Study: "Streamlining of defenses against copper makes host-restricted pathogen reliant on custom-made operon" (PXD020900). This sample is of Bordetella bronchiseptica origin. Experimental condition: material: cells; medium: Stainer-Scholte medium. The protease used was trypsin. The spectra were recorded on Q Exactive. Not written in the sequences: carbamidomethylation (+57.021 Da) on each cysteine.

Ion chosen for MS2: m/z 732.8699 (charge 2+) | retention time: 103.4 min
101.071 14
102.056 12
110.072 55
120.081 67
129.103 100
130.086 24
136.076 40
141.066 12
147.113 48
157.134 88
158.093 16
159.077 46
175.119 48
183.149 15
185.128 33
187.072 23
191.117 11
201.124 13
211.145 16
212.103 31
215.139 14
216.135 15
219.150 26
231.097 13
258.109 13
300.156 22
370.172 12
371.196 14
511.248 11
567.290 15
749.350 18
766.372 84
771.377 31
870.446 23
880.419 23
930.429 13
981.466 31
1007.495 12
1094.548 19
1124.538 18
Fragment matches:
ion	m/z
imm(E)	102.056
imm(H)	110.072
imm(F)	120.081
imm(Y)	136.076
y1-NH3	158.093
y1	175.119
b2	231.097
y5	567.290
y7	771.377
y8	870.446
y9	1007.495
What it could be:
- TENLHVFGSAAYR [0.90]
Modifications: none
Theoretical neutral mass: 1463.7157 Da
Explained intensity: 29%
Bond coverage: 6 of 12
Protein: N-acetyltransferase YedL (L490_2797, A0ABR4RJM3)
Location: 68-80
Organism: Bordetella bronchiseptica
Precursor neutral mass: 1463.725 Da